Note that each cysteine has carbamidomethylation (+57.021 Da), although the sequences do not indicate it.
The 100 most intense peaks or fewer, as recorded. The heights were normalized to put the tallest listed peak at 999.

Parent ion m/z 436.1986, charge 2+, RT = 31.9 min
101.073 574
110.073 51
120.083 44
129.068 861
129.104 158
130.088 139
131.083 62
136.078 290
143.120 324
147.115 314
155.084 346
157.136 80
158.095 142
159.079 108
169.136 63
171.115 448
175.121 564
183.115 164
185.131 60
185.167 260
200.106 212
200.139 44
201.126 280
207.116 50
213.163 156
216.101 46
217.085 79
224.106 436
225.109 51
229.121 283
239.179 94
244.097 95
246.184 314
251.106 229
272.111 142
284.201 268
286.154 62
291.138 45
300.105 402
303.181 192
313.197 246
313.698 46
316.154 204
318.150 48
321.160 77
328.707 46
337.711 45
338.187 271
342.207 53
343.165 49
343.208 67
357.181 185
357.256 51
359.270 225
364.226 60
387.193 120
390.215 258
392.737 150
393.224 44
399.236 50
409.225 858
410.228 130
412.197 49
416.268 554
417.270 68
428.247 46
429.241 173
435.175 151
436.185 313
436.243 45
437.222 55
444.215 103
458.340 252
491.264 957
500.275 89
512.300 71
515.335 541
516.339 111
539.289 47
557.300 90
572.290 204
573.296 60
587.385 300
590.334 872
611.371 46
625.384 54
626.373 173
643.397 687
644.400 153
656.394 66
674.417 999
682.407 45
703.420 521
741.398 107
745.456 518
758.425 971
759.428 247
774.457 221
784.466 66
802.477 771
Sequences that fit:
1. AN[-17.0265]MYAYR (35%)
Measured neutral mass: 870.383 Da
Fragment annotation:
imm Y	136.078
y1-17	158.095
y1	175.121
a3	272.111
b3	300.105
y2-17	321.160
y2	338.187
y3	409.225
y3 iso1	410.228
y4	572.290
y4 iso1	573.296

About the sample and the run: Cells lysed in 8 M urea by bead beating, reduced (DTT), alkylated (chloroacetamide), trypsin digested, desalted; nanoLC C18 50 min gradient on Q Exactive HF-X, DDA, HCD, positive mode, label-free quantification. Conditions of this sample: material: bacterial cells; medium: meat simulation medium; time: exponential growth phase. Cleaved with trypsin. Tandem mass spectra were obtained on Q Exactive HF-X by means of HCD fragmentation.